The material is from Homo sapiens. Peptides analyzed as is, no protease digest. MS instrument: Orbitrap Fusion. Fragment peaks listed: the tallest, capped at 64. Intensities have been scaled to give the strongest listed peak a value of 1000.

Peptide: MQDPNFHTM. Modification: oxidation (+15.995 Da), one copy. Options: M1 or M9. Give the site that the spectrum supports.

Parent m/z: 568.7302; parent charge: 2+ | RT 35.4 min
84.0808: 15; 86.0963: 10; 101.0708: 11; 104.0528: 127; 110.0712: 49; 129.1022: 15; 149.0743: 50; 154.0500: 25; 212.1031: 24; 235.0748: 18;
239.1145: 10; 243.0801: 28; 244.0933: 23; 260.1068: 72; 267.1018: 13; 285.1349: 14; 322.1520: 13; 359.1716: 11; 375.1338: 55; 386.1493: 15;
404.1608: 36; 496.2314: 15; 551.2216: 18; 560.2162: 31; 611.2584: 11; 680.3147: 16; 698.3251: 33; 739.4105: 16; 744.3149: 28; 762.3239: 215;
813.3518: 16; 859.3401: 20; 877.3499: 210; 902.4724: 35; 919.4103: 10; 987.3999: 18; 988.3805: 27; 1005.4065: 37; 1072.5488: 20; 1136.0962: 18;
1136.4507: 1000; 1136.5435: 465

The site is M9, and the peptide is written MQDPNFHTM(+15.99). b2 at 260.1068, y6 at 762.3239 and y7 at 877.3499 can be matched with the modification on M9, but not with it on M1.

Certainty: 99%
Peak identities:
* 267.10 = y2
* 404.16 = y3
* 551.22 = y4
* 762.32 = y6
* 877.35 = y7
* 1005.41 = y8
* 260.11 = b2
* 375.13 = b3
* 386.15 = y3-H2O
* 698.33 = y6-CH4SO
* 744.31 = y6-H2O
* 813.35 = y7-CH4SO
* 859.34 = y7-H2O
* 987.40 = y8-H2O
* 988.38 = y8-NH3
* 243.08 = b2-NH3
* 560.22 = precursor-NH3 2+
* 1136.45 = precursor
* 359.17 = int. PNF
* 496.23 = int. PNFH
* 101.07 = Imm-Q
* 104.05 = Imm-M
* 110.07 = Imm-H